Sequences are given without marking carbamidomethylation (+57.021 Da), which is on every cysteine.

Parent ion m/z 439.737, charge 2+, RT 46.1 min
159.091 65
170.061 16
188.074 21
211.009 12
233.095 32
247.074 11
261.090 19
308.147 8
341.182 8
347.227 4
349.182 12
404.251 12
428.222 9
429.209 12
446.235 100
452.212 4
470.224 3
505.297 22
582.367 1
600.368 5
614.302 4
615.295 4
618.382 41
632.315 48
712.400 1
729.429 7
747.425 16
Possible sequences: {"MELTGSLK": 0.99}
Mods: none
Calculated mass: 877.4579 Da
Share of listed intensity explained: 30%
Cleavages seen: 5 of 7
Protein: Apolipoprotein B-100 (LOC106571178, A0A1S3M854)
Position in protein: 1802-1809
Protein's organism: Salmo salar
Matched peaks:
233.10 → a2
261.09 → b2
347.23 → y3
404.25 → y4
505.30 → y5
600.37 → y6-H2O
618.38 → y6
747.43 → y7

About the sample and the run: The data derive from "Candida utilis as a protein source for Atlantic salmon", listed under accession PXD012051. Organism: Salmo salar. Atlantic salmon were fed a fishmeal control diet or diets with soybean meal and/or Candida utilis yeast to study distal intestine responses and plasma proteome changes. Plasma from four fish per diet (fishmeal, soybean meal, soybean meal plus 200 g/kg C. utilis, fishmeal plus 200 g/kg C. utilis) was sampled after 30 days of feeding and analysed by label-free proteomics. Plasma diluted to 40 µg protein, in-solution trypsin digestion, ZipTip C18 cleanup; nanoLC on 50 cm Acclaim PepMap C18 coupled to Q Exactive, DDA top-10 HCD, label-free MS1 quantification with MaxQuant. Conditions of this sample: material: blood plasma. Digestion was done with trypsin. The data come from Q Exactive.